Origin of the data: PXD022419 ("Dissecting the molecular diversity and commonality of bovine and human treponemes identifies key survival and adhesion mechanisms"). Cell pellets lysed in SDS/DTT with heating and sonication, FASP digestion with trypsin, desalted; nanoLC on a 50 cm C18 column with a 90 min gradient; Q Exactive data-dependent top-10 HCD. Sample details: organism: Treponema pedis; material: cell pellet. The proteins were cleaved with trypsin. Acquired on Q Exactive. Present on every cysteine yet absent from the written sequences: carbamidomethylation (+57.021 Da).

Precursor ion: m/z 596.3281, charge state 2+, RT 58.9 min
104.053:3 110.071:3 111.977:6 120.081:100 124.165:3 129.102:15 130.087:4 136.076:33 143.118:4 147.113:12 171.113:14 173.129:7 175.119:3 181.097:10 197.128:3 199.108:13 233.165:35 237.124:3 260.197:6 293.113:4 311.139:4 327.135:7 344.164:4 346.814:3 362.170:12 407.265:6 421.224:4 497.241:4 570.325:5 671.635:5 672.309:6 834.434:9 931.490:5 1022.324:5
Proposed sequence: LFPTYYFIK (firm)
Chemical formula: C63H86N10O13
Calculated mass: 1190.6376 Da
Explained intensity: 80%
Backbone bonds with an ion: 6 of 8
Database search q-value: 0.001
Observed mass: 1190.642 Da
Marked peaks: 120.081 [imm. F], 129.102 [y1-18], 130.087 [y1-17], 136.076 [imm. Y], 147.113 [y1], 171.113 [PT-28 internal], 181.097 [PT-18 internal], 199.108 [PT internal], 233.165 [a2], 260.197 [y2], 311.139 [YF internal], 327.135 [YY internal], 362.170 [PTY internal], 407.265 [y3], 570.325 [y4], 834.434 [y6], 931.490 [y7]